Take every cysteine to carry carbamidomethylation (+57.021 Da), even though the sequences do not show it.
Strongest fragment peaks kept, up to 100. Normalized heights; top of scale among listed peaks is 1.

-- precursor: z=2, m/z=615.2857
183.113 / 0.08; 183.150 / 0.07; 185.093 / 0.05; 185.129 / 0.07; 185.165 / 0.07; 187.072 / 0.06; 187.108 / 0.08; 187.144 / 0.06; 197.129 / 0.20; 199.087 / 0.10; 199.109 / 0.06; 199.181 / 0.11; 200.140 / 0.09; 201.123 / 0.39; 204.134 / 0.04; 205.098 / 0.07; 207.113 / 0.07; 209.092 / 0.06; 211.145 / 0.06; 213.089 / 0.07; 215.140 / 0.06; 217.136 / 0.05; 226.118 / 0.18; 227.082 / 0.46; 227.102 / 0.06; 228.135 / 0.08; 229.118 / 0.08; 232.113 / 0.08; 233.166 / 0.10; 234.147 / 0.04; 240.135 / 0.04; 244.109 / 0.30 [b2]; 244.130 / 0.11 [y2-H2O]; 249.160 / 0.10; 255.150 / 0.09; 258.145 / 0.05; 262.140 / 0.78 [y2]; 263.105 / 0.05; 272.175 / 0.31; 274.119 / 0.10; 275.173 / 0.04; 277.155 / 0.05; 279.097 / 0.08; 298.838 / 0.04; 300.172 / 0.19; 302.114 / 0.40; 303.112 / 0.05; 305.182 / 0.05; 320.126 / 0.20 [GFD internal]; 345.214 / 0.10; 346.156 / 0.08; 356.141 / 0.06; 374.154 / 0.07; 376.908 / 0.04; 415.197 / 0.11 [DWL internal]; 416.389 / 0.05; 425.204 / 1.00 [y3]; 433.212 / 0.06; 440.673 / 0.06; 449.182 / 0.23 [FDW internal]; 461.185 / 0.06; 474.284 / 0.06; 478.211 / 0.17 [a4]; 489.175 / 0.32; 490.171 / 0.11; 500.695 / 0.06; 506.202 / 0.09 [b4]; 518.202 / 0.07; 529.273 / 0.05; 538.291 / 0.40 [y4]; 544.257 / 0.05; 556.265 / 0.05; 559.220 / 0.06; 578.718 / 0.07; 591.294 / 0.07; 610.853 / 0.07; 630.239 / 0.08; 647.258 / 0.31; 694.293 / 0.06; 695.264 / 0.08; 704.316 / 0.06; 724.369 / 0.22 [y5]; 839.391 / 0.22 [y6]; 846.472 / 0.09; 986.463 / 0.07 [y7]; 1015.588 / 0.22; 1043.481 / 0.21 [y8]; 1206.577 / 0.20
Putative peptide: WGFDWLYDK 0.99
PTMs: none; Molecular formula: C62H76N12O15; Share of listed intensity explained: 36%; Bonds covered: 7 of 8; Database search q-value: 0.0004; Measured neutral mass: 1228.557 Da

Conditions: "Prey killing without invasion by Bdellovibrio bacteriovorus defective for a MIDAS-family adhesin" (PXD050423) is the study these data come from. Recorded for this sample: organism: Escherichia coli prey with Bdellovibrio bacteriovorus predator; strain: B. bacteriovorus HD100 Δbd0875 on E. coli S17-1; material: empty bdelloplasts enriched by Percoll gradient; genotype: predator deletion of bd0875 (MIDAS adhesin). Digestion of the proteins employed trypsin. The instrument in this experiment was Q Exactive; ions were fragmented by HCD.